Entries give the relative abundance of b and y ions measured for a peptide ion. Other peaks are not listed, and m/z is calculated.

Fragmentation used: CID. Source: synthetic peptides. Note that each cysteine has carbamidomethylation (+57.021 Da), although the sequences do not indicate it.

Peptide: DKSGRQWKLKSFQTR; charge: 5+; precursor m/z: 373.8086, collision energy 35
122.568 <0.2> [b2^2]
138.587 <0.6> [y2^2]
166.084 <1.0> [b3^2]
175.119 <14.2> [y1]
182.099 <1.4> [b5^3]
194.595 <0.6> [b4^2]
202.616 <2.1> [y3^2]
224.786 <2.2> [b6^3]
244.129 <5.3> [b2]
256.145 <0.9> [y6^3]
272.646 <2.0> [b5^2]
276.150 <81.9> [y4^2]
276.167 <81.9> [y2]
329.510 <10.4> [b8^3]
331.161 <10.6> [b3]
336.538 <6.9> [y8^3]
367.205 <17.0> [b9^3]
383.714 <13.1> [y6^2]
388.183 <8.1> [b4]
398.565 <23.1> [y9^3]
404.225 <47.6> [y3]
409.903 <13.2> [b10^3]
429.714 <62.2> [b7^2]
438.914 <62.4> [b11^3]
440.256 <38.3> [y7^2]
441.251 <100.0> [y10^3]
487.937 <10.8> [b12^3]
493.762 <42.1> [b8^2]
504.303 <10.1> [y8^2]
512.292 <3.2> [y12^3]
530.623 <2.7> [b13^3]
541.302 <8.5> [y13^3]
550.304 <4.3> [b9^2]
551.294 <4.6> [y4]
564.306 <0.7> [b14^3]
597.343 <2.4> [y9^2]
614.352 <2.3> [b10^2]
638.326 <18.3> [y5]
661.372 <1.0> [y10^2]
672.342 <1.4> [b6]
731.402 <0.3> [b12^2]
739.423 <0.1> [y11^2]
766.421 <0.9> [y6]
795.431 <0.1> [b13^2]
811.450 <0.1> [y13^2]
858.422 <0.8> [b7]
875.497 <0.1> [y14^2]
986.517 <0.1> [b8]
1099.601 <0.1> [b9]

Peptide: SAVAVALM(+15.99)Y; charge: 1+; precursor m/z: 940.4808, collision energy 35
329.117 <7.1> [y2]
329.182 <7.1> [b4]
428.250 <4.3> [b5]
442.201 <8.3> [y3]
499.287 <13.1> [b6]
513.238 <19.3> [y4]
612.306 <31.5> [y5]
612.372 <31.5> [b7]
683.343 <9.6> [y6]
759.407 <100.0> [b8]
782.412 <4.6> [y7]
853.449 <0.2> [y8]

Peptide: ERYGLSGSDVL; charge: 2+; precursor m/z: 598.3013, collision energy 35
231.170 <3.0> [y2]
286.151 <2.7> [b2]
346.197 <0.5> [y3]
353.680 <0.1> [b6^2]
382.190 <0.5> [b7^2]
433.229 <2.0> [y4]
449.214 <1.2> [b3]
483.220 <13.3> [b9^2]
490.251 <4.0> [y5]
506.236 <2.4> [b4]
532.754 <100.0> [b10^2]
577.283 <8.1> [y6]
619.320 <10.1> [b5]
690.367 <1.2> [y7]
706.352 <3.4> [b6]
747.388 <0.6> [y8]
763.373 <1.8> [b7]
850.405 <2.5> [b8]
910.452 <5.6> [y9]
965.432 <14.8> [b9]
1064.501 <12.3> [b10]
1066.553 <0.2> [y10]

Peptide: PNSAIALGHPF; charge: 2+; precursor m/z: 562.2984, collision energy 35
166.086 <1.1> [y1]
212.103 <23.2> [b2]
263.139 <57.7> [y2]
299.135 <17.0> [b3]
321.174 <0.2> [y6^2]
370.172 <21.7> [b4]
377.716 <0.7> [y7^2]
400.198 <7.0> [y3]
413.235 <0.2> [y8^2]
431.233 <10.9> [b9^2]
456.751 <3.3> [y9^2]
457.219 <58.1> [y4]
479.759 <5.2> [b10^2]
483.256 <34.6> [b5]
513.772 <0.9> [y10^2]
554.293 <18.0> [b6]
570.303 <24.7> [y5]
641.341 <100.0> [y6]
667.377 <27.8> [b7]
724.399 <3.8> [b8]
754.425 <59.2> [y7]
825.462 <23.0> [y8]
861.458 <66.7> [b9]
912.494 <58.7> [y9]
958.510 <1.1> [b10]
1026.537 <13.1> [y10]

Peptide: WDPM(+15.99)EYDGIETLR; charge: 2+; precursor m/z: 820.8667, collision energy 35
288.203 <0.8> [y2]
302.114 <0.6> [b2]
389.251 <1.8> [y3]
399.166 <0.7> [b3]
402.217 <0.1> [y7^2]
483.748 <3.6> [y8^2]
518.293 <5.0> [y4]
546.202 <0.5> [b4]
548.269 <0.4> [y9^2]
631.377 <0.7> [y5]
670.314 <100.0> [y11^2]
675.244 <1.8> [b5]
688.399 <5.6> [y6]
727.827 <2.8> [y12^2]
803.426 <12.7> [y7]
838.308 <1.7> [b6]
953.335 <2.5> [b7]
966.489 <4.9> [y8]
1010.356 <0.4> [b8]
1095.532 <2.6> [y9]
1123.440 <2.2> [b9]
1242.567 <1.2> [y10]
1252.483 <1.2> [b10]
1339.620 <4.2> [y11]
1353.530 <0.3> [b11]
1454.647 <0.6> [y12]
1466.614 <0.8> [b12]

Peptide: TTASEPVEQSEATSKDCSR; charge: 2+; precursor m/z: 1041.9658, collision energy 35
361.172 <1.2> [b4]
422.182 <17.2> [y3]
490.214 <2.0> [b5]
527.235 <0.5> [y9^2]
537.209 <16.6> [y4]
570.751 <0.8> [y10^2]
587.267 <0.7> [b6]
634.780 <1.6> [y11^2]
665.304 <9.7> [y5]
686.336 <1.3> [b7]
699.302 <7.9> [y12^2]
752.336 <22.0> [y6]
773.865 <0.4> [b15^2]
797.362 <100.0> [y14^2]
815.378 <2.2> [b8]
853.383 <24.8> [y7]
861.884 <3.2> [y15^2]
911.394 <2.1> [b17^2]
924.420 <37.9> [y8]
940.918 <23.6> [y17^2]
943.437 <5.0> [b9]
954.910 <2.4> [b18^2]
1030.469 <0.9> [b10]
1053.463 <10.1> [y9]
1140.495 <41.3> [y10]
1159.511 <3.3> [b11]
1230.548 <2.3> [b12]
1268.554 <23.4> [y11]
1331.596 <2.4> [b13]
1397.596 <23.1> [y12]
1418.628 <0.8> [b14]
1496.665 <4.3> [y13]
1546.723 <2.0> [b15]
1593.717 <48.9> [y14]
1661.750 <8.5> [b16]
1722.760 <1.6> [y15]
1809.792 <2.3> [y16]
1821.781 <1.2> [b17]

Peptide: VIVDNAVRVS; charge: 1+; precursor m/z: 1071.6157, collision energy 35
312.228 <0.1> [b3]
361.219 <0.6> [y3]
427.255 <0.4> [b4]
460.288 <1.0> [y4]
531.325 <2.3> [y5]
541.298 <1.1> [b5]
612.335 <3.7> [b6]
645.368 <100.0> [y6]
711.404 <1.9> [b7]
760.395 <3.6> [y7]
859.463 <1.1> [y8]
867.505 <46.7> [b8]
966.573 <30.7> [b9]
972.547 <0.9> [y9]

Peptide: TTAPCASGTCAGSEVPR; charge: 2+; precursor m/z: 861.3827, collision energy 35
272.172 <4.9> [y2]
274.140 <0.1> [b3]
371.193 <3.1> [b4]
371.240 <3.1> [y3]
438.206 <0.1> [y8^2]
500.283 <1.1> [y4]
517.240 <0.1> [y10^2]
531.223 <0.6> [b5]
587.315 <2.4> [y5]
596.275 <0.1> [y12^2]
602.260 <1.8> [b6]
644.336 <6.5> [y6]
676.290 <0.7> [y13^2]
689.292 <1.4> [b7]
724.816 <100.0> [y14^2]
746.314 <1.0> [b8]
760.335 <37.0> [y15^2]
847.361 <1.0> [b9]
875.404 <5.6> [y8]
976.452 <3.3> [y9]
1007.392 <1.2> [b10]
1033.473 <10.6> [y10]
1078.429 <2.7> [b11]
1120.505 <12.9> [y11]
1135.451 <1.0> [b12]
1191.542 <4.7> [y12]
1222.483 <0.6> [b13]
1351.525 <4.0> [b14]
1351.573 <4.0> [y13]
1448.626 <5.5> [y14]
1450.594 <8.3> [b15]
1519.663 <0.5> [y15]
1547.646 <0.4> [b16]
1620.710 <0.1> [y16]

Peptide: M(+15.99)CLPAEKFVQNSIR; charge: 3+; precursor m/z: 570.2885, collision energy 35
175.119 <1.0> [y1]
188.121 <0.1> [y3^2]
245.143 <0.4> [y4^2]
288.203 <0.7> [y2]
308.073 <11.2> [b2]
309.172 <2.1> [y5^2]
358.706 <0.9> [y6^2]
375.235 <1.5> [y3]
421.157 <17.7> [b3]
432.240 <1.8> [y7^2]
489.278 <5.2> [y4]
496.288 <2.7> [y8^2]
497.230 <4.1> [b8^2]
518.210 <0.8> [b4]
546.764 <3.1> [b9^2]
589.247 <0.6> [b5]
596.328 <3.0> [y10^2]
610.794 <0.9> [b10^2]
617.337 <8.1> [y5]
644.854 <100.0> [y11^2]
667.815 <0.6> [b11^2]
701.396 <28.1> [y12^2]
711.331 <0.4> [b12^2]
716.405 <4.4> [y6]
718.290 <3.3> [b6]
781.411 <5.5> [y13^2]
846.385 <1.5> [b7]
863.473 <3.2> [y7]
991.568 <0.5> [y8]
993.453 <1.0> [b8]
1092.522 <0.3> [b9]
1120.611 <0.1> [y9]
1191.648 <0.1> [y10]
1220.580 <0.1> [b10]
1288.701 <0.1> [y11]

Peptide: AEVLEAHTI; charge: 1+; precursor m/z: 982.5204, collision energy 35
300.155 <0.7> [b3]
370.208 <14.5> [y3]
413.239 <1.2> [b4]
441.246 <6.2> [y4]
542.282 <3.2> [b5]
570.288 <6.7> [y5]
613.319 <12.4> [b6]
683.372 <5.1> [y6]
750.378 <66.4> [b7]
782.441 <12.4> [y7]
851.426 <100.0> [b8]
911.483 <0.9> [y8]